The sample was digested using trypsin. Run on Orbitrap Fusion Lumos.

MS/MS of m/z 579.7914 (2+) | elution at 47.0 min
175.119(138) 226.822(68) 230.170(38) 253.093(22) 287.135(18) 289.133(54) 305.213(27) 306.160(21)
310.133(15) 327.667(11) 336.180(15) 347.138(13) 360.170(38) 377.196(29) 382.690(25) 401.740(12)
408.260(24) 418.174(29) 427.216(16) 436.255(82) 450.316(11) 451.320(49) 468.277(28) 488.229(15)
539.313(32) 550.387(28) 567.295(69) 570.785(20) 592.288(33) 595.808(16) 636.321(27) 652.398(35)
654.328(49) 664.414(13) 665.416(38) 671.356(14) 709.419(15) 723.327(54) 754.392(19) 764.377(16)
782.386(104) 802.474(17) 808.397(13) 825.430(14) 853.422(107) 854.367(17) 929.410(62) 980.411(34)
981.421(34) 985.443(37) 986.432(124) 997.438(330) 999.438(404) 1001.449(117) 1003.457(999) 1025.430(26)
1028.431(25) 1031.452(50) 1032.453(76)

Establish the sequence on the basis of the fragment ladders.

The precursor m/z of 579.7914 at charge 2+ translates to a neutral mass of 1157.568 Da.

With water plus a proton (19.018) as the starting point, the y ladder from the C-terminus reads:
y1 175.119: +156.101 = R
y2 306.160: +131.041 = M
y3 377.196: +71.036 = A
y5 592.288: +215.092 = a gap consistent with N + T, or Q + S
y6 723.327: +131.039 = M
Gap between the last y ion and the whole peptide (MH+): 435.25 = M with the terminal +304.21

From the N-terminus, the b series, with one proton (1.007) as its origin:
b1 436.255: +435.248 = M with the terminal +304.21
b2 567.295: +131.040 = M
b3 654.328: +87.033 = S
b4 782.386: +128.058 = Q
b5 853.422: +71.036 = A
Interval from the last b ion to the full peptide (MH+ less H2O): 287.14 = a gap consistent with M + R, or T + W

For the matched peptide, [TMTpro]-MMSQAMR, the calculated mass is 1157.568 Da.

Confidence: high
Assigned peaks:
ion	m/z
y1	175.119
SQA internal	287.135
y2-17	289.133
cleaved tag	305.213
y2	306.160
MSQ internal	347.138
y3-17	360.170
y3	377.196
a1	408.260
MSQA internal	418.174
b1	436.255
y4-17	488.229
b2	567.295
precursor-18^2+	570.785
y5	592.288
b3-18	636.321
b3	654.328
y6	723.327
a4	754.392
b4-18	764.377
b4	782.386
a5	825.430
b5	853.422
Looks chimeric with: [TMTpro]-YAIGTQHDVK[TMTpro], 3+, precursor 580.67. Ions: y1 451.320, b2 539.313, y2 550.387, b3 652.398, y3 665.416, b4 709.419, y4 802.474